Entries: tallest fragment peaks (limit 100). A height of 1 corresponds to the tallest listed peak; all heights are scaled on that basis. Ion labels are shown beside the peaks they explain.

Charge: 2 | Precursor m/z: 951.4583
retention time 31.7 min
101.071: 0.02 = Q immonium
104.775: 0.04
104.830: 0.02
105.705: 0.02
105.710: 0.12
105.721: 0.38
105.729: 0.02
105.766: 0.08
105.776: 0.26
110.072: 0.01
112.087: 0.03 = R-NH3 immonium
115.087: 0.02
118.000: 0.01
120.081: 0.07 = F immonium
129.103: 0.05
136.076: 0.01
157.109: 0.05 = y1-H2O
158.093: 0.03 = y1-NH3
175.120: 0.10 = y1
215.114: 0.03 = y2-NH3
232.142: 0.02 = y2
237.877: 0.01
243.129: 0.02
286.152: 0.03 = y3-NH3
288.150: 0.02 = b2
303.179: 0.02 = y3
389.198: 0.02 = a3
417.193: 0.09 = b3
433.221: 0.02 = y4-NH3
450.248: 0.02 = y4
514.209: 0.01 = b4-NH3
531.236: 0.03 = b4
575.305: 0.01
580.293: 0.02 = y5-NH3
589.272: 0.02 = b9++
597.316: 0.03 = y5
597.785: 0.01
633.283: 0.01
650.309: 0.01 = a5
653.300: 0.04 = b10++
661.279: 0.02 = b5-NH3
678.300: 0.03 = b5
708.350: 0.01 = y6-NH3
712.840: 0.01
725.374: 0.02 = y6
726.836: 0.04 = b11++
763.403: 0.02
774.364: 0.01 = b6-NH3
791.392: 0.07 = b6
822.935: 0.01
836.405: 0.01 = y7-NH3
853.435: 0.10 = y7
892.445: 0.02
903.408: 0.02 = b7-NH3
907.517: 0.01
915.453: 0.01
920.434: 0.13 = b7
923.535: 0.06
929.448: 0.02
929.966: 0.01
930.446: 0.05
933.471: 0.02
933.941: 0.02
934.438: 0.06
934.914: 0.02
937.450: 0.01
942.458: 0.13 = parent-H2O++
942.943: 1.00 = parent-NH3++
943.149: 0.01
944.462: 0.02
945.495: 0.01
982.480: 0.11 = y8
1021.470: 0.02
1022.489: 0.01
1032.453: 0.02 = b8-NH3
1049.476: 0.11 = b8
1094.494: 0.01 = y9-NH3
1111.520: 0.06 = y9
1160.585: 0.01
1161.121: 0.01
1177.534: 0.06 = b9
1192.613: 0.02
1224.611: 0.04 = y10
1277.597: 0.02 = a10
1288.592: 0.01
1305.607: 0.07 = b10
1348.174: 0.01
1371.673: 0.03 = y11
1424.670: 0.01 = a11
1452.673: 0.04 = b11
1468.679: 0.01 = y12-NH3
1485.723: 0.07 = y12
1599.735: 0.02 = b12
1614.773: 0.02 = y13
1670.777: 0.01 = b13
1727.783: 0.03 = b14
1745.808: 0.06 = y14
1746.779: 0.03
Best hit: RMENFIEEQQFFAGR
P(correct): 0.99
PTMs: none
Chemical formula: C84H124N24O25S
Theoretical neutral mass: 1900.8890 Da
Precursor mass error: +6.8 ppm
Bond coverage: 14 of 14
Organism: Nitratidesulfovibrio vulgaris
Observed mass: 1900.902 Da
Order not shown by the fragments: none

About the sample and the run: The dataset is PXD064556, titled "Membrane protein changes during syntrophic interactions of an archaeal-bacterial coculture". Species in the dataset: Nitratidesulfovibrio vulgaris str. Hildenborough and Methanococcus maripaludis S2. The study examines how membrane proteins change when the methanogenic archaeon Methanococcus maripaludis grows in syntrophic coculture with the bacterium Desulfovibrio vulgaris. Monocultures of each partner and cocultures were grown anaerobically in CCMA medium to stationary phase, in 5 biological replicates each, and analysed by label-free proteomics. Sample conditions: material: whole cells; medium: CCMA medium, anaerobic, 37 °C; time: stationary phase. The protease here was trypsin. Acquired on Orbitrap Exploris 480 with HCD.